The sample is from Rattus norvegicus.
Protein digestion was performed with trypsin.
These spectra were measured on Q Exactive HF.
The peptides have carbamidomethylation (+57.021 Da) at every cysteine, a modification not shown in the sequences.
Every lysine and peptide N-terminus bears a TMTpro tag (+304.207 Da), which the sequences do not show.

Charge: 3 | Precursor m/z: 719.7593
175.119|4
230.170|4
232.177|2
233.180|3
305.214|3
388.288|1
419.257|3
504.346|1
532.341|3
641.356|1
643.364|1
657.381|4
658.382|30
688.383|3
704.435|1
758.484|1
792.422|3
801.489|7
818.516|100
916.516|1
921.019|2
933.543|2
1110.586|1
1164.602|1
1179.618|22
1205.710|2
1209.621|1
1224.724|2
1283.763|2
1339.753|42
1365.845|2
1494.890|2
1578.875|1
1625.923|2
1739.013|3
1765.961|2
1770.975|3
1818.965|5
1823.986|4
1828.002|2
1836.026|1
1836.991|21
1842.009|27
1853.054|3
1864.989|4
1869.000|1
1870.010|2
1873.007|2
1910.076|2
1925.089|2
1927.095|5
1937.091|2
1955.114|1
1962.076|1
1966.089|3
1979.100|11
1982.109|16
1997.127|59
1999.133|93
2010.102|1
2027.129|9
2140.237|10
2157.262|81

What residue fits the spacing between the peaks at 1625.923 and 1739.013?
Gap of 113.090 observed, consistent with residue mass 113.084 for leucine or isoleucine (L/I).

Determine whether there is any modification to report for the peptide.
The answer is no.

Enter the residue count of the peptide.
Residue count: 10.

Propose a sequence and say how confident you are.
NLMEKDPNKR (almost certain)

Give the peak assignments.
175.119 is y1; 818.516 is y4; 933.543 is y5; 1365.845 is y6; 1494.890 is y7; 1625.923 is y8; 1739.013 is y9; 419.257 is b1; 532.341 is b2; 792.422 is b4; 1224.724 is b5; 1339.753 is b6; 704.435 is y3-NH3; 801.489 is y4-NH3; 916.516 is y5-NH3; 504.346 is a2; 2157.262 is precursor; 305.214 is tag ion

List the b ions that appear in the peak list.
b1, b2, b4, b5 and b6.

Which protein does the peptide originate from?
calcium/calmodulin-dependent protein kinase (Camk1d, A6JLY7), residues 258 to 267.

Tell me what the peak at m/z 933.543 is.
m/z: 933.543 | Ion: y5 | Description: the last 5 residues (DPNKR), charge 1+

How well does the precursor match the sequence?
The calculated value is m/z 719.7592, and the resulting error is +0.2 ppm.